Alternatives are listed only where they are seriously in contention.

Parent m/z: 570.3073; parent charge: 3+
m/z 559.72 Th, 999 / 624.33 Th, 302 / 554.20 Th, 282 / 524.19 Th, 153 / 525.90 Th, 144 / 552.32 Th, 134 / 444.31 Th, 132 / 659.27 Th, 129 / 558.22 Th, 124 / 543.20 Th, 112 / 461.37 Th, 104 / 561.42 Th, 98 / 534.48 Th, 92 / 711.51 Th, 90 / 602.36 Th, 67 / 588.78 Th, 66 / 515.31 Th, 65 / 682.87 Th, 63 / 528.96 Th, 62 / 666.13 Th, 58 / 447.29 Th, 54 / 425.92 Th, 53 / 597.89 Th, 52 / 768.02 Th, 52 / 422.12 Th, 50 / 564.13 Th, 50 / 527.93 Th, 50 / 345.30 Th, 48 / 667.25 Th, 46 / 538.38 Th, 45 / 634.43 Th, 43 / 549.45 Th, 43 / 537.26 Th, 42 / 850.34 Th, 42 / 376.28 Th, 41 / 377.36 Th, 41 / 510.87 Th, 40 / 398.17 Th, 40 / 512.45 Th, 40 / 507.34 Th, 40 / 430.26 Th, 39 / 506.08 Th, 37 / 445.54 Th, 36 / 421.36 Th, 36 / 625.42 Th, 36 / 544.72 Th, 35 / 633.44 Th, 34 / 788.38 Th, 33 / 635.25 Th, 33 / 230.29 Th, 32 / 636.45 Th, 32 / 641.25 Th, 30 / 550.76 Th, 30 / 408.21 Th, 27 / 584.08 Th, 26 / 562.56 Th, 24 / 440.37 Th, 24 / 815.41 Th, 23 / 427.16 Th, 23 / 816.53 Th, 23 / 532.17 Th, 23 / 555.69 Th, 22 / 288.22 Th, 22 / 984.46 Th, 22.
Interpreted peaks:
* 345.30 = y2
* 398.17 = b2
* 430.26 = y8^2
* 444.31 = y3
* 461.37 = b7^2
* 515.31 = y4
* 525.90 = b8^2
* 534.48 = y10-H2O^2
* 543.20 = y10^2
* 554.20 = b9^2
* 602.36 = y5
* 624.33 = b4
* 625.42 = b4 iso1
* 659.27 = y6
* 768.02 = b13^2
* 788.38 = y7
* 850.34 = b6
Proposed sequence: [TMT6plex]-PAPEPEAEGSAVK[Acetyl]R - 0.99
Modifications: a TMT 6/10/11-plex tag on the N-terminus and acetylation on K13
Calculated mass: 1707.8995 Da
Precursor error: +0.4 ppm
Share of listed intensity explained: 35%
Cleavages seen: 10 of 13

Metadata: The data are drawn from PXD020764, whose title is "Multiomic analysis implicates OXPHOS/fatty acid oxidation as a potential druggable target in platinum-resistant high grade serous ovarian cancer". The sample derives from Homo sapiens. Sample conditions: material: cells; health: high grade serous ovarian cancer; extract: acetyl-lysine peptide enrichment (acetylome); multiplexed conditions: cell line pairs (platinum-sensitive and resistant), carboplatin 8 h, 24 h or vehicle, plus bridge channel. The enzyme used for digestion was trypsin. Note that the data were acquired on Orbitrap Fusion with CID fragmentation. Fragment tolerance: 0.5 m/z.